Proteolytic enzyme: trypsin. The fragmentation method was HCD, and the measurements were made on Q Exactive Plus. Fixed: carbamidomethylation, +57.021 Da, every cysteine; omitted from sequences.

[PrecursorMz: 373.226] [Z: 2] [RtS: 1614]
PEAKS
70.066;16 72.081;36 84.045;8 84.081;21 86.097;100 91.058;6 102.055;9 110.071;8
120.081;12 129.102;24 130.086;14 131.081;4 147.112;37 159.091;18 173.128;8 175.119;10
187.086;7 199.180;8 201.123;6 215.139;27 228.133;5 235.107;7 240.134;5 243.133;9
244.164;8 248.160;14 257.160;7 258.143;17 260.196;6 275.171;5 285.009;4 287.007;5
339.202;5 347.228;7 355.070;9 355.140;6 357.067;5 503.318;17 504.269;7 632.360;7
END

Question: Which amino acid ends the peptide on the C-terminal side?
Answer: Residue: lysine (K).

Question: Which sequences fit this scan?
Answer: LEGVVTK
Match confidence: almost certain

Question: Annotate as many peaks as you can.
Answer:
- Imm-V, 72.081
- Imm-E-H2O, 84.045
- Imm-K-NH3, 84.081
- Imm-L/I, 86.097
- Imm-E, 102.055
- y1-H2O, 129.102
- y1-NH3, 130.086
- y1, 147.112
- int(VT-CO), 173.128
- int(VT), 201.123
- a2, 215.139
- b2, 243.133
- y2, 248.160
- y3, 347.228
- y5, 503.318
- y6, 632.360

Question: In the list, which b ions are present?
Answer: b2.

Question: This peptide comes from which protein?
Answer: Ephrin type-A receptor 6 (Epha6, Q62413), residues 694 to 700 (not unique: other genes encoding it, 9).

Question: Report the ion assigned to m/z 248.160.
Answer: Ion y2 is the peak at m/z 248.160: the last 2 residues (TK), charge 1+.